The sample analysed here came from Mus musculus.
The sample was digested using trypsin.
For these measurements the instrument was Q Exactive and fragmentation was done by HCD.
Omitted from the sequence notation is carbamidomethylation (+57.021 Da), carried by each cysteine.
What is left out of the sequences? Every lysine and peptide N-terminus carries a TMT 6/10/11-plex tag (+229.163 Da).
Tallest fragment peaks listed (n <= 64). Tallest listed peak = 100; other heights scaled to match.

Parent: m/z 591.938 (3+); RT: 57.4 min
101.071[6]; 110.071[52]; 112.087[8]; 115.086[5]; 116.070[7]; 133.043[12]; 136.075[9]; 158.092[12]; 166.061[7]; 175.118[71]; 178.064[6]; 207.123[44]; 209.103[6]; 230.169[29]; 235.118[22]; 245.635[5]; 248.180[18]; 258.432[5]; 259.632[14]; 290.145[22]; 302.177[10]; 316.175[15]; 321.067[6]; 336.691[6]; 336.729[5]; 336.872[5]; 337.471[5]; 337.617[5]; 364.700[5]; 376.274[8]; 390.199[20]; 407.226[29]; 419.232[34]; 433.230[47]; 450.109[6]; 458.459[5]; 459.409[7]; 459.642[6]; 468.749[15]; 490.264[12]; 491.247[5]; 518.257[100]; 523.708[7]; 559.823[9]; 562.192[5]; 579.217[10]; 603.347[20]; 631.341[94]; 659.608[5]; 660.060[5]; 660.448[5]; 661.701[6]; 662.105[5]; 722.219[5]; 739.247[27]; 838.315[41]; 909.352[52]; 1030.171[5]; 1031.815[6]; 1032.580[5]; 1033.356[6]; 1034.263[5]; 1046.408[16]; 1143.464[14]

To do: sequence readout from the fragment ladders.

The precursor at m/z 591.938 with charge 3+ has a neutral mass of 1772.792 Da.

Here is the y series, read from the C-terminus and starting from water plus a proton (19.018):
y1 175.118: +156.100 = R
y2 290.145: +115.027 = D
y4 579.217: +289.072 = possibly C(+57.02) + E (order not shown)
y5 739.247: +160.030 = C(+57.02)
y6 838.315: +99.068 = V
y7 909.352: +71.037 = A
y8 1046.408: +137.056 = H
y9 1143.464: +97.056 = P
Beyond the last y ion, up to the whole peptide (MH+): 630.34 = unidentified residues

b series, N-terminal end first, starting from the mass of a proton (1.007):
b1 390.199: +389.192 = C(+57.02) with the terminal +229.16
b2 518.257: +128.058 = Q
b3 631.341: +113.084 = L/I

Putting the steps together: CQLPHAVC[289.072 Da]DR. This is not a full sequence. Mass does not tell L from I, so L stands for either.

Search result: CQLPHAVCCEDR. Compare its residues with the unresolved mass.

289.072 Da is C[Carbamidomethyl]E, whose residues add up to 289.073.
Peptide mass: 1772.796 Da (calculated).

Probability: 0.99
Peak identities: {"175.118": "y1", "290.145": "y2", "579.217": "y4", "739.247": "y5", "838.315": "y6", "909.352": "y7", "1046.408": "y8", "523.708": "y8 2+", "1143.464": "y9", "390.199": "b1", "518.257": "b2", "631.341": "b3", "433.230": "b5 2+", "468.749": "b6 2+", "158.092": "y1-NH3", "562.192": "y4-NH3", "722.219": "y5-NH3", "490.264": "a2", "603.347": "a3", "207.123": "int(PH-CO)", "209.103": "int(HA)", "235.118": "int(PH)", "321.067": "int(CC)", "450.109": "int(CCE)", "101.071": "immonium Q", "110.071": "immonium H", "112.087": "immonium R-NH3", "133.043": "immonium C(cam)", "230.169": "intact tag"}